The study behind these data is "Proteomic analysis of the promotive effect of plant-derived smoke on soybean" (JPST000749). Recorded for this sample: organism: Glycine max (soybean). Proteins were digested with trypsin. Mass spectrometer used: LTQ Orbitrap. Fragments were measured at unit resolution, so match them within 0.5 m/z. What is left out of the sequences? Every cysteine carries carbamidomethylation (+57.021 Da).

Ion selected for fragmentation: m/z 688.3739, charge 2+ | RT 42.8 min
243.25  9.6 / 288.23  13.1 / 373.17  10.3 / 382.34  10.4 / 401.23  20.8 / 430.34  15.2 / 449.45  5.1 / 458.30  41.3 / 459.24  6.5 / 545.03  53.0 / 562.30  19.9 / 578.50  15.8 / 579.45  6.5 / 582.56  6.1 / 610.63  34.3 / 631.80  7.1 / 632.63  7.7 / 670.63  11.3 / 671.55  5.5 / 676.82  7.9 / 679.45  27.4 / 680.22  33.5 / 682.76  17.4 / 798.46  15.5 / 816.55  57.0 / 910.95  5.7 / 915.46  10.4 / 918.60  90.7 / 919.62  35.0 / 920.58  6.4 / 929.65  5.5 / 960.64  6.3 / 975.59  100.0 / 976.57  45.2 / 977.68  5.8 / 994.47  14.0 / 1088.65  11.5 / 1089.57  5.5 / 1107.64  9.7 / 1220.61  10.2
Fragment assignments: 382.34 [y3], 578.50 [y5], 918.60 [y8], 975.59 [y9], 1088.65 [y10], 545.03 [y10²⁺], 610.63 [y11²⁺], 288.23 [b3], 401.23 [b4], 458.30 [b5], 798.46 [b8], 994.47 [b10], 1107.64 [b11], 1220.61 [b12], 373.17 [a4], 430.34 [a5], 679.45 [p-H2O²⁺], 459.24 [b5+i], 579.45 [y5+i], 919.62 [y8+i], 976.57 [y9+i]
Likeliest peptide: GVMLGPDQPVILH, 0.65 / GVMLGPDQPVIIH, 0.35
Measured neutral mass: 1374.733 Da